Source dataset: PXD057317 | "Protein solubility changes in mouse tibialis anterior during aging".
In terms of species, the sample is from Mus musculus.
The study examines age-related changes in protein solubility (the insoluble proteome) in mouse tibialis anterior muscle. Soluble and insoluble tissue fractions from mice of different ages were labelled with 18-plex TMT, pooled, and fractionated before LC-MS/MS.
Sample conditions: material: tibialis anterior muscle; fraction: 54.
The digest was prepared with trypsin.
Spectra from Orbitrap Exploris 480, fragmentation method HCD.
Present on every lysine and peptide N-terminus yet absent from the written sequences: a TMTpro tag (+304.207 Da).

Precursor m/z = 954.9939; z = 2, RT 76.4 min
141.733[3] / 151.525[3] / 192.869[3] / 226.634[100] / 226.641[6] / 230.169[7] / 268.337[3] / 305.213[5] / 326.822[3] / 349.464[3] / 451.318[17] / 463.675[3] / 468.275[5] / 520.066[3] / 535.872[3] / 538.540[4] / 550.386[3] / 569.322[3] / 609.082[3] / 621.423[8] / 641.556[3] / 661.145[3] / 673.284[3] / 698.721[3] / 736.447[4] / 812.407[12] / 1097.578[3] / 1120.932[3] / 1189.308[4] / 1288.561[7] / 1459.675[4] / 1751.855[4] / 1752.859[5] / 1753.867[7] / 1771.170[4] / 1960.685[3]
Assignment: YTQDTMEDAVK, 99%
PTMs: only the fixed ones; Theoretical neutral mass: 1907.9796 Da; Intensity explained: 26%; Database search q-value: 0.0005; Organism: Mus musculus; Measured neutral mass: 1907.973 Da; Order taken from the database: Q3-D4, T5-E7
Identified fragments:
141.733[3] none / 151.525[3] none / 192.869[3] none / 226.634[100] none / 226.641[6] none / 230.169[7] none / 268.337[3] none / 305.213[5] intact tag / 326.822[3] none / 349.464[3] none / 451.318[17] y1 / 463.675[3] none / 468.275[5] b1 / 520.066[3] none / 535.872[3] none / 538.540[4] none / 550.386[3] y2 / 569.322[3] b2 / 609.082[3] none / 621.423[8] y3 / 641.556[3] none / 661.145[3] none / 673.284[3] none / 698.721[3] none / 736.447[4] y4 / 812.407[12] b4 / 1097.578[3] y7 / 1120.932[3] none / 1189.308[4] none / 1288.561[7] b8 / 1459.675[4] none / 1751.855[4] none / 1752.859[5] none / 1753.867[7] none / 1771.170[4] none / 1960.685[3] none